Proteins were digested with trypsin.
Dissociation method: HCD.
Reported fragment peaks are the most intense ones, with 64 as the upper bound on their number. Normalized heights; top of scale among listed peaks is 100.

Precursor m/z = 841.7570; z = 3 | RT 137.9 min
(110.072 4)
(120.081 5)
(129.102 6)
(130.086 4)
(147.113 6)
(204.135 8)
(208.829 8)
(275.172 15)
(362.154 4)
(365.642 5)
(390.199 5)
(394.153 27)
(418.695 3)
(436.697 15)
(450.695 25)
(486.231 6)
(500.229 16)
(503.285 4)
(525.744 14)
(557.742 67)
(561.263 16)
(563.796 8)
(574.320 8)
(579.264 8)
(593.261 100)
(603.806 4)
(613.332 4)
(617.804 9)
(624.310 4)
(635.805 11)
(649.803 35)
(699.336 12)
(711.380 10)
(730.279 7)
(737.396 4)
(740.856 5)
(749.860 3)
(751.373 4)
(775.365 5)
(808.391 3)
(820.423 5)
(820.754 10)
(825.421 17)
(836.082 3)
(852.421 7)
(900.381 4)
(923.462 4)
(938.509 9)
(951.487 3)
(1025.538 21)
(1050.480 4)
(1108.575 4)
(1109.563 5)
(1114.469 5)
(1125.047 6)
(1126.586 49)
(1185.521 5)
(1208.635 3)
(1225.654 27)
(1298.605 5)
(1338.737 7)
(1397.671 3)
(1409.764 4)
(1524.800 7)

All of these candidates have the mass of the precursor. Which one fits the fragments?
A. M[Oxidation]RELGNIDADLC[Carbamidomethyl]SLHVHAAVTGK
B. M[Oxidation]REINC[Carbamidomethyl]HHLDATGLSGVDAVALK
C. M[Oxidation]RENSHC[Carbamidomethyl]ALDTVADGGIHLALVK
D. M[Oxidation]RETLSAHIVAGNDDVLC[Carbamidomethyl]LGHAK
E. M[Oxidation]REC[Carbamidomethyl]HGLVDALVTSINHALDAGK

E, sequence M[Oxidation]REC[Carbamidomethyl]HGLVDALVTSINHALDAGK. Matched ions (b and y): 2 for A, 1 for B, 1 for C, 5 for D and 33 for E.

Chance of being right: 0.99
Interpreted peaks: b10 2+ 593.261 | b9 2+ 557.742 | y11 1126.586 | b11 2+ 649.803 | y12 1225.654 | b6 2+ 394.153 | b7 2+ 450.695 | y10 1025.538 | y8 825.421 | b8 2+ 500.229 | y3 275.172 | b12 2+ 699.336 | prec-CH4SO 3+ 13C 820.754 | y7 711.380 | y9 938.509 | y2 204.135 | y6 574.320 | y11 2+ 563.796 | y13 1338.737 | y15 1524.800 | b5 730.279 | y1-H2O 129.102 | y1 147.113 | b20 2+ 1125.047 | y4 390.199 | prec-CH4SO 3+ 820.423 | b13-H2O 2+ 740.856 | b9 1114.469 | b5 2+ 365.642 | b10 1185.521 | y11-NH3 1109.563 | b11 1298.605 | imm H 110.072 | y11-H2O 1108.575 | y14 1409.764 | y1-NH3 130.086 | y5 503.285 | b7 900.381 | y12 2+ 613.332 | b9-CH4SO 1050.480 | prec-NH3 3+ 836.082 | b12 1397.671 | y12-NH3 1208.635 | b13 2+ 749.860 | y8-NH3 808.391